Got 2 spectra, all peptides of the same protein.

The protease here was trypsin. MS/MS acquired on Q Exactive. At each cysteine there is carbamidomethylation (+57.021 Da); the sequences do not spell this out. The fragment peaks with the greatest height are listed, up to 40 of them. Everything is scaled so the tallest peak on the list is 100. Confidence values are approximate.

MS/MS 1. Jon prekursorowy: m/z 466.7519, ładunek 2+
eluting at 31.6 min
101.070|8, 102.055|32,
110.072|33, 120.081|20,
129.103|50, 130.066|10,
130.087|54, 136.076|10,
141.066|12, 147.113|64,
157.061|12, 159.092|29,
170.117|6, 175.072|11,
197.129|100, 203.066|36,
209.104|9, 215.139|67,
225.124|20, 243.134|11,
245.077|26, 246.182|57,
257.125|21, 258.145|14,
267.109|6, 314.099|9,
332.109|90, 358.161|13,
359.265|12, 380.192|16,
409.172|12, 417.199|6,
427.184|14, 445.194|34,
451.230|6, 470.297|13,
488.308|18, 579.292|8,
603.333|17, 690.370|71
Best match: ELSDEIVK
Match confidence: 0.99
Peak assignments: y1 at 147.113, y2 at 246.182, y3 at 359.265, y4 at 488.308, y5 at 603.333, y6 at 690.370, b2 at 243.134, b4 at 445.194, y1-H2O at 129.103, y1-NH3 at 130.087, y4-H2O at 470.297, b2-H2O at 225.124, b4-H2O at 427.184, a1 at 102.055, a2 at 215.139, a4 at 417.199, int SD-CO at 175.072, int SD at 203.066, int DE at 245.077, int SDE-H2O at 314.099, int SDE at 332.109, int DEI at 358.161

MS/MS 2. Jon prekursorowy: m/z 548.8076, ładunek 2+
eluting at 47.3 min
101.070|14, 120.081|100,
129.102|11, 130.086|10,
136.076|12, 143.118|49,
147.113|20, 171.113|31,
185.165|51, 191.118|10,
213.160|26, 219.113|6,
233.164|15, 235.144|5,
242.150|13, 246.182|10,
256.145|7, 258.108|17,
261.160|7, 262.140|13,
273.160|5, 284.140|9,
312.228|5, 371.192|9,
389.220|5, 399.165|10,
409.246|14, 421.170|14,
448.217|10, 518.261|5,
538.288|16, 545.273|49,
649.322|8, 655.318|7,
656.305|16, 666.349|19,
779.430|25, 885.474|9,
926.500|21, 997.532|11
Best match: VAFLQEYVK
Match confidence: 0.99
Peak assignments: y1 at 147.113, y2 at 246.182, y3 at 409.246, y4 at 538.288, y5 at 666.349, y6 at 779.430, y7 at 926.500, y8 at 997.532, b2 at 171.113, y1-H2O at 129.102, y1-NH3 at 130.086, y5-NH3 at 649.322, a2 at 143.118, int AF-CO at 191.118, int AF at 219.113, int FL-CO at 233.164, int LQ at 242.150, int QE at 258.108, int FL at 261.160, int LQE at 371.192, int FLQ at 389.220, int QEY at 421.170, int FLQE at 518.261, immonium Q at 101.070, immonium F at 120.081, immonium Y at 136.076

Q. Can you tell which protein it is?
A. Outer membrane protein (TPE_0345, S6A2N8, Treponema pedis).

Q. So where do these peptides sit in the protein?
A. ELSDEIVK (62-69), VAFLQEYVK (97-105).

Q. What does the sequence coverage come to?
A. Sequence coverage is 10% (17 of 172 residues).